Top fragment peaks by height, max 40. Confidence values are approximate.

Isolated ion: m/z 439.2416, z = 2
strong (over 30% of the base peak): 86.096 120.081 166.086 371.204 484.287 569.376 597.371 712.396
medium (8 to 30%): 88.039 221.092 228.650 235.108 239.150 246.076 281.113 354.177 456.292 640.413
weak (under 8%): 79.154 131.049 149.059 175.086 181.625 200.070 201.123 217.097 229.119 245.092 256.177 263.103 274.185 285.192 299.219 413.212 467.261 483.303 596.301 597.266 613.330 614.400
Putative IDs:
- VRDLLDF (prob. 98%)
Modified residues: none
Chemical formula: C40H64N10O12
Calculated monoisotopic mass: 876.4705 Da
Precursor mass error: -2.1 ppm
Bond coverage: 5 of 6
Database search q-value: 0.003
Protein: Phosphoribulokinase, chloroplastic (At1g32060, P25697)
Position in protein: 180-186
Observed mass: 876.469 Da
Specificity: one end was not made by the enzyme
Order not fixed by the main ion series: V1-R2
Fragment assignments:
- 86.096: imm L/I
- 88.039: imm D
- 120.081: imm F
- 166.086: y1
- 201.123: internal DL-CO
- 229.119: internal DL
- 239.150: b2-NH3
- 256.177: b2
- 263.103: y2-H2O
- 281.113: y2
- 354.177: b3-NH3
- 371.204: b3
- 456.292: a4
- 467.261: b4-NH3
- 484.287: b4
- 569.376: a5
- 597.371: b5
- 712.396: b6

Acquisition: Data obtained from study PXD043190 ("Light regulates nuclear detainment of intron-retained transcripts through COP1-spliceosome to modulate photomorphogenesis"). The sample was sourced from Arabidopsis thaliana. Recorded for this sample: genotype: DCS1 overexpression (YFP tag); treatment: immunoprecipitation bait DCS1 (YFP tag). The digestion used trypsin. Instrument: Orbitrap Fusion, HCD.